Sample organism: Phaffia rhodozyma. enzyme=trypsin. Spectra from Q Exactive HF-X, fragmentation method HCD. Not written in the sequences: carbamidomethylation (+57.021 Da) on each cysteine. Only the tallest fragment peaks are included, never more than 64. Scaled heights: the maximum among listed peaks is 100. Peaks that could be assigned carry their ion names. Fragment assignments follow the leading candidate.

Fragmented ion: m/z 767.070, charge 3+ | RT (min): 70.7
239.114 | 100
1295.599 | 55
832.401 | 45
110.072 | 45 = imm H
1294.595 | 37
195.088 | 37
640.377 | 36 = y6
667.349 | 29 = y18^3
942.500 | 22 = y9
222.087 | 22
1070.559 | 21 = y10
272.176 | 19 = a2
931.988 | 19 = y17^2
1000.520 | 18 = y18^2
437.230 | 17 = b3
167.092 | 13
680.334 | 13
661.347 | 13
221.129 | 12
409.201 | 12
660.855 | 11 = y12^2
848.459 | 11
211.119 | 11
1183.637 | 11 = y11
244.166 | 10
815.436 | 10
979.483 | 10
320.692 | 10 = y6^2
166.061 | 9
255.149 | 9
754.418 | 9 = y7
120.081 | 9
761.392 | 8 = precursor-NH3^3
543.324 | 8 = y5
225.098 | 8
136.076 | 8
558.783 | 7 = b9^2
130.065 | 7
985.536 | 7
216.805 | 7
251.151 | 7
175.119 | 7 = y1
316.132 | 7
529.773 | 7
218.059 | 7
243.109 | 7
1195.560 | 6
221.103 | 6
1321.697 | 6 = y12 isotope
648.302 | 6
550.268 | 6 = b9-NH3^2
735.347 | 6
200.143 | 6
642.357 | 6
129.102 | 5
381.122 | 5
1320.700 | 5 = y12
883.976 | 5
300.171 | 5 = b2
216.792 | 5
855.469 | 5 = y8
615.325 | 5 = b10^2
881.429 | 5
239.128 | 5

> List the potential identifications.
1) WLHSDQLVHLQSTNPPTAVR (confidence 0.99)